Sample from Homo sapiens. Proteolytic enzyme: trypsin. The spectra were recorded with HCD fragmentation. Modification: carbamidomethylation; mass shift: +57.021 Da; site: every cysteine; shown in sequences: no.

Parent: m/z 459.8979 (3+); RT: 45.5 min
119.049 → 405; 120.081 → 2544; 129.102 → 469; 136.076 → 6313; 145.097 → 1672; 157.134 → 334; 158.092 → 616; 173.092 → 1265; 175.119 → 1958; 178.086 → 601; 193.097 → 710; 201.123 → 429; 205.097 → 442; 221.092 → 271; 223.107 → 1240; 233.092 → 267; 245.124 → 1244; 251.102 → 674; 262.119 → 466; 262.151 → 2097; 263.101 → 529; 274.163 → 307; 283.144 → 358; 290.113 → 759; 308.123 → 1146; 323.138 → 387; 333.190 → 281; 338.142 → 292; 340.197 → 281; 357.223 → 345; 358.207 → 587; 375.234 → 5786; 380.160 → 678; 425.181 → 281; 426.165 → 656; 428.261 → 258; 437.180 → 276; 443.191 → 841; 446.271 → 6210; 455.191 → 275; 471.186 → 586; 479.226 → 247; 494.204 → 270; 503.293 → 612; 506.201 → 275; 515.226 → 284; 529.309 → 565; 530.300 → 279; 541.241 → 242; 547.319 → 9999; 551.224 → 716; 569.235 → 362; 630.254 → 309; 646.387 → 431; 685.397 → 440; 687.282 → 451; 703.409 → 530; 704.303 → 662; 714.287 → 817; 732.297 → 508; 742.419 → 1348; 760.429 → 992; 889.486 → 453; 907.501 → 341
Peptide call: YSGYFGGVTALSR
Est. probability: 99%
Modified residues: none; Calculated mass: 1376.6725 Da; Error: -0.4 ppm; Intensity explained: 86%; Backbone bonds with an ion: 11 of 12; Source protein: Beta-1,4-galactosyltransferase 4 (B4GALT4, O60513); Protein positions: 228-240; Species: Homo sapiens; Measured neutral mass: 1376.672 Da
Peak annotations: y1 = 175.12, y2 = 262.15, y3 = 375.23, y4 = 446.27, y5 = 547.32, y5^2 = 274.16, y6 = 646.39, y7 = 703.41, y8 = 760.43, y9 = 907.50, b2 = 251.10, b3 = 308.12, b4 = 471.19, b7 = 732.30, y1-NH3 = 158.09, y2-NH3 = 245.12, y3-H2O = 357.22, y3-NH3 = 358.21, y4-H2O = 428.26, y5-H2O = 529.31, y7-H2O = 685.40, y8-H2O = 742.42, y9-H2O = 889.49, b2-H2O = 233.09, b3-H2O = 290.11, b7-H2O = 714.29, a2 = 223.11, a4 = 443.19, a7 = 704.30, internal TA-CO = 145.10, internal TA = 173.09, internal GY-CO = 193.10, internal VT = 201.12, internal FG = 205.10, internal GY = 221.09, internal FGG = 262.12, internal GYFG = 425.18, internal SGYF = 455.19, immonium F = 120.08, immonium Y = 136.08